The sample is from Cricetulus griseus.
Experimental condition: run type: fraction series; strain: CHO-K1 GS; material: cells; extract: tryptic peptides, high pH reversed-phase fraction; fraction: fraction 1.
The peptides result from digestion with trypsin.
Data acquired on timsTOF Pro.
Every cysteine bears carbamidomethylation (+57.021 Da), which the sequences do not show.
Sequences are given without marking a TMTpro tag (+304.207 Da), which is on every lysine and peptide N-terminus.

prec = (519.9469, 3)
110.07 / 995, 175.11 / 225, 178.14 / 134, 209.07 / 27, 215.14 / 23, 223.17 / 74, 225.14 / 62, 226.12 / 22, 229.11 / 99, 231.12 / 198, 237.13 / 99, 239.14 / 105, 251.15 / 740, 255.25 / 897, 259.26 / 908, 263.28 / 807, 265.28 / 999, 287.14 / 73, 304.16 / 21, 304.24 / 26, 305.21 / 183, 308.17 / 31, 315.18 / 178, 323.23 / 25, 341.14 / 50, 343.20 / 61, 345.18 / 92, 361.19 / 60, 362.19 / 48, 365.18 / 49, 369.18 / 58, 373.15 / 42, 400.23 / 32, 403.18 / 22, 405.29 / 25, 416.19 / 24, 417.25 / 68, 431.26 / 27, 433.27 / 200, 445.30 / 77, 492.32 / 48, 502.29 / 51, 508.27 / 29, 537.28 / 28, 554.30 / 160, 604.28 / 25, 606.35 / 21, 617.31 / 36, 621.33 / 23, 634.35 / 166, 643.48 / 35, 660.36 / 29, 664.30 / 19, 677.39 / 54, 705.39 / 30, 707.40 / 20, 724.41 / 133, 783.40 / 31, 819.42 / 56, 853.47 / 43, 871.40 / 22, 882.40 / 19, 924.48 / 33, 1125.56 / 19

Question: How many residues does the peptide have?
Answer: Residues: 11.

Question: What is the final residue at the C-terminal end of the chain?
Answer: Arginine, symbol R.

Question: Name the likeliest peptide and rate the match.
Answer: QSNAEGIHLER, probability 99%

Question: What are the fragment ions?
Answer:
m/z 110.07: imm H
m/z 287.14: y2-17
m/z 304.16: y2
m/z 305.21: whole tag
m/z 308.17: internal-GIH
m/z 417.25: y3
m/z 433.27: b1
m/z 502.29: b2-18
m/z 537.28: y4-17
m/z 554.30: y4
m/z 606.35: a3
m/z 617.31: b3-17
m/z 634.35: b3
m/z 677.39: a4
m/z 705.39: b4
m/z 724.41: y6
m/z 924.48: y8
m/z 1125.56: y10

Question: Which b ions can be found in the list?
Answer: b1, b3 and b4.

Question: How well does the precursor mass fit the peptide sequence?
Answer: A theoretical m/z of 519.9483 puts the error at -2.7 ppm.

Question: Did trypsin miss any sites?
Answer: Zero missed sites.